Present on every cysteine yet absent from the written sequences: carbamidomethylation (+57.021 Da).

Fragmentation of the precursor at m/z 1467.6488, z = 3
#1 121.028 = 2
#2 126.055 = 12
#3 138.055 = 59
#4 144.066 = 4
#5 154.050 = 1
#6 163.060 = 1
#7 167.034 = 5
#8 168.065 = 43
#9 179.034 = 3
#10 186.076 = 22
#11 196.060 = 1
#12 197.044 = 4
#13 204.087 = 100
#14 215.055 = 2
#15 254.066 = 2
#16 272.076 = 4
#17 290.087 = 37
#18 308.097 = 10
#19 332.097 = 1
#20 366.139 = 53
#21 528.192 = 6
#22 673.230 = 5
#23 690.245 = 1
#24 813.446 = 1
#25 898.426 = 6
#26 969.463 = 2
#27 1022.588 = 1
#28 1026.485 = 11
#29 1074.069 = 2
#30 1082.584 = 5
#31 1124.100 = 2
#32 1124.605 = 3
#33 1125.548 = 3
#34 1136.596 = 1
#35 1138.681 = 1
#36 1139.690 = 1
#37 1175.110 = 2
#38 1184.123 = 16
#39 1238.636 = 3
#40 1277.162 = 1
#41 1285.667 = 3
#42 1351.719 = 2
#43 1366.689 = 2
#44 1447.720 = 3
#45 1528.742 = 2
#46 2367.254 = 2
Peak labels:
- y8, 898.426
- y9 +A, 969.463
- y10 +G, 1026.485
- y11 +V, 1125.548
- y12 +L, 1238.636
- y13 +L, 1351.719
- b8, 813.446
- b11 +LLV, 1138.681
- b10-17, 1022.588
- ox HexNAc fragment, 138.055
- ox HexNAc fragment, 144.066
- ox HexNAc-2H2O, 168.065
- ox HexNAc-H2O, 186.076
- ox HexNAc, 204.087
- ox NeuGc-H2O, 290.087
- ox NeuGc, 308.097
- ox HexHexNAc, 366.139
- ox Hex2HexNAc, 528.192
- Y0^2+, 1082.584
- Y1^2+, 1184.123
- Y2^2+, 1285.667
- Y3^2+, 1366.689
- Y4^2+, 1447.720
- Y5^2+, 1528.742
- Y1, 2367.254
- b11 isotope, 1139.690
Best candidate: VN[+2236.7623]GTLTQVLLVGAPTHDDVSK - good, 90%
PTMs: an N-glycan of composition HexNAc4Hex5NeuGc2 on N2 | Formula: C178H294N32O95 | Calculated monoisotopic mass: 4399.9158 Da | Precursor mass error: +2.0 ppm | Matched intensity: 88% | From protein: Phosphatidylinositol-glycan-specific phospholipase D (Gpld1, O70362) | Precursor neutral mass: 4399.925 Da | Residues the ladder does not order: V1-V8, P14-K21

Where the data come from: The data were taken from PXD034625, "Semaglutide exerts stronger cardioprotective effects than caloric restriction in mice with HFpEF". The sample was taken from Mus musculus. The sample: material: blood plasma. The enzyme used for digestion was trypsin. Fragmentation mode: HCD.